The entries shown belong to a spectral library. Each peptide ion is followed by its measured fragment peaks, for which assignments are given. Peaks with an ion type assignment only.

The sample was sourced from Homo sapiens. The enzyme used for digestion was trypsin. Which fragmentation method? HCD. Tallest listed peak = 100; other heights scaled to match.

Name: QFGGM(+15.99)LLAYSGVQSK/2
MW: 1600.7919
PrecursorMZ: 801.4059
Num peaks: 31
101.071 27 a1
120.081 61 imm. F
129.102 100 y1-18
130.086 28 y1-17
136.076 80 imm. Y
147.113 41 y1
157.097 17 int. GV
185.129 11 int. LA
216.098 13 int. QS
228.135 12 int. VQ
234.145 31 y2
248.139 38 a2
259.108 11 b2-17
262.085 13 int. GGM(+15.99)
276.132 14 b2
316.126 12 b3-17
344.195 14 y3-18
345.180 15 y3-17
362.204 22 y3
373.150 41 b4-17
518.292 18 y5
520.186 77 b5-17
605.332 34 y6
633.270 21 b6-17
746.359 10 b7-17
768.390 44 y7
792.399 30 p-18(2+)
839.425 62 y8
952.512 29 y9
1065.602 16 y10
1326.675 12 y13
Match confidence: very strong

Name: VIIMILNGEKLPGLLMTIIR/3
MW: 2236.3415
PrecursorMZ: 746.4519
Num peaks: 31
155.081 3 int. PG
175.118 3 y1
185.164 37 a2
199.180 3 int. II-28
213.159 37 b2
217.136 7 int. IM-28
227.175 4 int. II
245.131 12 int. IM
268.165 3 int. LPG
326.243 17 b3
358.215 9 int. IIM
429.290 3 a4
457.284 11 b4
471.301 3 int. IIMI
502.335 7 y4
507.311 10 y9(2+)
570.366 8 b5
633.372 14 y5
720.927 3 y13(2+)
777.952 10 y14(2+)
834.495 23 y15(2+)
859.539 3 y7
891.038 23 y16(2+)
916.554 10 y8
956.555 26 y17(2+)
1013.098 41 y18(2+)
1013.609 100 y9
1069.630 5 y19(2+)
1126.699 14 y10
1224.734 9 b11
1254.795 4 y11
Match confidence: very strong